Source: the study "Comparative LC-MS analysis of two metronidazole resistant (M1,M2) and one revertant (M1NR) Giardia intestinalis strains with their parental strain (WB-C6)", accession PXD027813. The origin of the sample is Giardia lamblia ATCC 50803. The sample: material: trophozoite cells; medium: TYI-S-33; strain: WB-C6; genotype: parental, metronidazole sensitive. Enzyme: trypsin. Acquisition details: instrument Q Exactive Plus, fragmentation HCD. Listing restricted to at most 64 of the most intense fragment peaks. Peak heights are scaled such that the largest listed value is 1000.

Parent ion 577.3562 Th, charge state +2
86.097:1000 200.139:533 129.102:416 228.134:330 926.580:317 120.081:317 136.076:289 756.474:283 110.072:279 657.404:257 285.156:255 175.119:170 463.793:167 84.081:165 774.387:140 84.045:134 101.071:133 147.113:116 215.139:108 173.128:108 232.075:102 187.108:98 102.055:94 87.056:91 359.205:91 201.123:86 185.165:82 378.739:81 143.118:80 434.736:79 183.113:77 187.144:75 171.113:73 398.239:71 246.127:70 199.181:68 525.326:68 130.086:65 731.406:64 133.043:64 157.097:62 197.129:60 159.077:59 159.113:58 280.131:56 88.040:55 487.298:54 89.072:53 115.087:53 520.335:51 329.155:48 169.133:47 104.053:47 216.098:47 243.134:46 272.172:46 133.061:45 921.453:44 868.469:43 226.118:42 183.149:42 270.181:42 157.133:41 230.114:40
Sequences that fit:
1) NIGIVGLKPSR, 99%
PTMs: none; Share of listed intensity explained: 55%; Protein: Ribosomal protein L15 (GL50803_008001, A8B8Z6); Organism: Giardia intestinalis; Measured neutral mass: 1152.698 Da
Peak labels:
mz,ion
84.081,imm(K-17)
86.097,imm(L/I)
87.056,a1
129.102,VG-28 internal
143.118,IG-28 internal
157.097,VG internal
171.113,IG internal
175.119,y1
200.139,a2
228.134,b2
270.181,GIV internal
285.156,b3
359.205,y3
378.739,y7^2
398.239,b4
463.793,y9^2
487.298,y4
520.335,y10^2
657.404,y6
756.474,y7
926.580,y9